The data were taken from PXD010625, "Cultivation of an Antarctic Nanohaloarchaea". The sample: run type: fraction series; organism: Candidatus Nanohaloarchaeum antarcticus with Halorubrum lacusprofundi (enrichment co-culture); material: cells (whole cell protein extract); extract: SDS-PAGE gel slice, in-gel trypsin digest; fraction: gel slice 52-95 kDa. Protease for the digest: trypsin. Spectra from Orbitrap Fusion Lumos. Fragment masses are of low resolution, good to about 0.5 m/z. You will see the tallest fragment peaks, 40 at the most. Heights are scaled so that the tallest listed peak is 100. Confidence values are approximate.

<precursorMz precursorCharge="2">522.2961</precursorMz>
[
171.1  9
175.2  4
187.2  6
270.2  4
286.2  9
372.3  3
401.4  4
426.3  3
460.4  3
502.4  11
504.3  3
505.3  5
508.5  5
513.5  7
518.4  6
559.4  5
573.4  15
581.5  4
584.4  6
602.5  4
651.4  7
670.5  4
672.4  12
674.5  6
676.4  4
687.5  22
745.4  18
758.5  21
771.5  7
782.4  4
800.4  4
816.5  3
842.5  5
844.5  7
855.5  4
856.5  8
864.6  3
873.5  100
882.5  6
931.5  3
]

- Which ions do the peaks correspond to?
  175.2 y1, 401.4 y3, 502.4 y4, 573.4 y5, 687.5 y6, 758.5 y7, 873.5 y8, 171.1 b2, 286.2 b3, 270.2 y2-H2O, 670.5 y6-NH3, 855.5 y8-H2O, 856.5 y8-NH3, 513.5 parent-H2O^2

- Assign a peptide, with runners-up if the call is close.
  AVDANATLLR, 0.99

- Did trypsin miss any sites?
  No missed cleavages.

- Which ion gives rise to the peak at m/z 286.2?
  m/z 286.2 represents b3, namely the first 3 residues (AVD), charge 1+.

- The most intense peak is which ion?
  Ion y8 is the peak at m/z 873.5: the last 8 residues (DANATLLR), charge 1+.

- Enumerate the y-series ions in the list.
  y1, y3, y4, y5, y6, y7 and y8.